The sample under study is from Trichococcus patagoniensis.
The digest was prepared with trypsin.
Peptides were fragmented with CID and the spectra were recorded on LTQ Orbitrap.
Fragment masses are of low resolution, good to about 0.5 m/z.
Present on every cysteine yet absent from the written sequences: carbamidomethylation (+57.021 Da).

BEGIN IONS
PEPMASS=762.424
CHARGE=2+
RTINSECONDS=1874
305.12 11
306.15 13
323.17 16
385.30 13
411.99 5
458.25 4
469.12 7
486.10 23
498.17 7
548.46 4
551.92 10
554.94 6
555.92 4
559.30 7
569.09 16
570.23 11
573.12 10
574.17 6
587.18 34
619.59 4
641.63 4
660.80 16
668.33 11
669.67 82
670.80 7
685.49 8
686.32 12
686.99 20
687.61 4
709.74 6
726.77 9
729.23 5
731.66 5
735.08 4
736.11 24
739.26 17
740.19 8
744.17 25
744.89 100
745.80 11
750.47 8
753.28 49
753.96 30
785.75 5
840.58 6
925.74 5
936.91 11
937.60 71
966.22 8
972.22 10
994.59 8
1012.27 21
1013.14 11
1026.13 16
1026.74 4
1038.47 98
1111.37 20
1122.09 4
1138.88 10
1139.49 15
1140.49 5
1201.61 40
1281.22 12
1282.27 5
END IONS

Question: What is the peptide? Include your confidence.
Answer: ANHYTPTAGILPLR - 0.99

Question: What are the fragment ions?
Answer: 305.12 -> b3-H2O, 306.15 -> b3-NH3, 323.17 -> b3, 385.30 -> y3, 458.25 -> a4, 469.12 -> b4-NH3, 486.10 -> b4, 498.17 -> y4, 559.30 -> a5, 569.09 -> b5-H2O, 587.18 -> b5, 660.80 -> y12-H2O++, 668.33 -> y6, 669.67 -> y12++, 726.77 -> y13++, 739.26 -> y7, 740.19 -> y7 13C, 753.28 -> precursor-H2O++, 840.58 -> y8, 937.60 -> y9, 1038.47 -> y10, 1139.49 -> b11, 1140.49 -> b11 13C, 1201.61 -> y11

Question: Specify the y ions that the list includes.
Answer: y3, y4, y6, y7, y8, y9, y10, y11, y12 and y13.

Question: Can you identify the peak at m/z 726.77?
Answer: Peak at m/z 726.77, assigned y13++: the last 13 residues (NHYTPTAGILPLR), charge 2+.

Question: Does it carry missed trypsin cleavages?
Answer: No.

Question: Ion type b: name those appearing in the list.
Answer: b3, b4, b5 and b11.